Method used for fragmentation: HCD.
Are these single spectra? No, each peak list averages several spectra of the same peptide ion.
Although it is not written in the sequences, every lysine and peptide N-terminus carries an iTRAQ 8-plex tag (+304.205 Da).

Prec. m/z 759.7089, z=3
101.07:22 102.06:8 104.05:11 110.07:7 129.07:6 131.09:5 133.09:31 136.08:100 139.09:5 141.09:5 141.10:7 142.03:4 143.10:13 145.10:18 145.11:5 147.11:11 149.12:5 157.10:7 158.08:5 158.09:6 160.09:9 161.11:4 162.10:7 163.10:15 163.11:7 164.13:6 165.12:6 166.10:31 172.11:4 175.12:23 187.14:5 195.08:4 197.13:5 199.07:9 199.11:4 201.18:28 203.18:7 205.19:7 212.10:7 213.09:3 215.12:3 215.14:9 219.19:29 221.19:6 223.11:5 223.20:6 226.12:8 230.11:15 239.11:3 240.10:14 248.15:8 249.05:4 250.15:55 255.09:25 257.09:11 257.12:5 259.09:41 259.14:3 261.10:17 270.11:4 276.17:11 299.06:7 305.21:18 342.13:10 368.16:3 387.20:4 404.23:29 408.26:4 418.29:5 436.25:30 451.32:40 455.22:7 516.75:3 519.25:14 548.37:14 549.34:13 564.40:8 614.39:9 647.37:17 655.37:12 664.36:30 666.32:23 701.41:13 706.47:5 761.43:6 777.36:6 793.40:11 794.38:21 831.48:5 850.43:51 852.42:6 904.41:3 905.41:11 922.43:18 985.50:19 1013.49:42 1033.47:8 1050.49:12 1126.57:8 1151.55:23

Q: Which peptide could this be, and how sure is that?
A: MLDEGYITQQQFDQTR, 99%

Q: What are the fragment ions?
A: 101.07 is Q immonium, 102.06 is E immonium, 104.05 is M immonium, 136.08 is Y immonium, 158.09 is y1-NH3, 175.12 is y1, 259.14 is y2-NH3, 276.17 is y2, 305.21 is tag ion, 387.20 is y3-NH3, 404.23 is y3, 408.26 is a1, 436.25 is b1, 516.75 is y8-H2O++, 519.25 is y4, 549.34 is b2, 664.36 is b3, 666.32 is y5, 777.36 is y6-NH3, 793.40 is b4, 794.38 is y6, 850.43 is b5, 904.41 is y7-H2O, 905.41 is y7-NH3, 922.43 is y7, 985.50 is a6, 1013.49 is b6, 1033.47 is y8-NH3, 1050.49 is y8, 1126.57 is b7, 1151.55 is y9